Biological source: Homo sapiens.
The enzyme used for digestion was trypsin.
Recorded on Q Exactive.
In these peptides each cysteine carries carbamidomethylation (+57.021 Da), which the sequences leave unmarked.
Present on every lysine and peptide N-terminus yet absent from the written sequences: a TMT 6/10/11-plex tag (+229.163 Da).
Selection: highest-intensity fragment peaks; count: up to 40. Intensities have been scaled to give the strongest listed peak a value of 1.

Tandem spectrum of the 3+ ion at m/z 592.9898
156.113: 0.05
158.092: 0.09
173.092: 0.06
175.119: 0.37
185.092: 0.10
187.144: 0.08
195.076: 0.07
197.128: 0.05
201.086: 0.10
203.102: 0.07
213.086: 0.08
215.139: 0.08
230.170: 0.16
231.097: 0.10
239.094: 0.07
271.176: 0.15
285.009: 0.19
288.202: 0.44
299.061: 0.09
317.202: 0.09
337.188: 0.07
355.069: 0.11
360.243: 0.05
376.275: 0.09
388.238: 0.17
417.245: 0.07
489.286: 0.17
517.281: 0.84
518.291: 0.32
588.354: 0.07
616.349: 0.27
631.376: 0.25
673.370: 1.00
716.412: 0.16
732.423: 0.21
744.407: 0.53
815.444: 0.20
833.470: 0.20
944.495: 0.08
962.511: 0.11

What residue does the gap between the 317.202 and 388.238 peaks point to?
The gap comes to 71.036. The residue that fits is alanine (A), residue mass 71.037.

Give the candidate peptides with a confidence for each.
SAEVGAAETTLTELR (99%)

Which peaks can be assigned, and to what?
158.09 -> y1-17, 173.09 -> internal-AE-28, 175.12 -> y1, 185.09 -> internal-TT-18, 187.14 -> internal-TL-28, 197.13 -> internal-TL-18, 201.09 -> internal-AE, 203.10 -> internal-TT, 213.09 -> internal-ET-18, 215.14 -> internal-TL, 230.17 -> whole tag, 231.10 -> internal-ET, 271.18 -> y2-17, 288.20 -> y2, 317.20 -> b1, 360.24 -> a2, 388.24 -> b2, 417.25 -> y3, 489.29 -> a3, 517.28 -> b3, 518.29 -> y4, 588.35 -> a4, 616.35 -> b4, 631.38 -> y5, 673.37 -> b5, 716.41 -> a6, 732.42 -> y6, 744.41 -> b6, 815.44 -> b7, 833.47 -> y7, 944.50 -> b8, 962.51 -> y8

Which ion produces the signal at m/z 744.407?
The m/z 744.407 peak is b6, meaning the first 6 residues (SAEVGA), charge 1+.

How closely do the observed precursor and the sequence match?
The deviation from the calculated m/z of 592.9895 is +0.4 ppm.